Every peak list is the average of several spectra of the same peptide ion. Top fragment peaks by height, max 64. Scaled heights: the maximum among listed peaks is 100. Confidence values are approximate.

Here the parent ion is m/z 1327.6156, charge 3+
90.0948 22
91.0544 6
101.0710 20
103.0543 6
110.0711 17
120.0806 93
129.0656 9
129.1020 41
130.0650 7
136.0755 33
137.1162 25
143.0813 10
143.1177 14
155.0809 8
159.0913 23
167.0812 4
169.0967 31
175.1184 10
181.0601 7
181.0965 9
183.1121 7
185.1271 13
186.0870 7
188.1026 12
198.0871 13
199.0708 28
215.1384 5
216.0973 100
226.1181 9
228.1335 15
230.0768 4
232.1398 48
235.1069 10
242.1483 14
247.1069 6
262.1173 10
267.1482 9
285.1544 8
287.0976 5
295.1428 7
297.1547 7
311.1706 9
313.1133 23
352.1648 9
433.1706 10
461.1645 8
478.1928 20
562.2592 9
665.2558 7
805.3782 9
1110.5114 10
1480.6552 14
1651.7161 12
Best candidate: NTDFFGLVDGLNFAVQYQGKN(+0.98)GNPSGEGFTSGVTNN(+0.98)GR
Conf.: 50%
Other candidates: NTDFFGLVDGLN(+0.98)FAVQYQGKNGNPSGEGFTSGVTNN(+0.98)GR 10%; none of these 40%
Same sequence; the site is what is uncertain.
What each peak is (best match): b(2) at 216.0973; imm. F at 120.0806; y(2) at 232.1398; imm. Y at 136.0755; b(2)-17 at 199.0708; b(3)-18 at 313.1133; b(4) at 478.1928; imm. Q at 101.0710; int(LN) at 228.1335; y(15) at 1480.6552; b(2)-18 at 198.0871; a(2) at 188.1026; y(17) at 1651.7161; y(1) at 175.1184; y(11) at 1110.5114; int(NF) at 262.1173; y(8) at 805.3782; int(FF-28) at 267.1482; int(FFG) at 352.1648; y(5) at 562.2592; int(GLN) at 285.1544; b(4)-17 at 461.1645; b(6)-17 at 665.2558; int(QG) at 186.0870; int(FF) at 295.1428; int(N(+0.98)GN) at 287.0976; int(NN(+0.98)) at 230.0768

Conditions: Taxon: Escherichia coli. Dissociation method: HCD.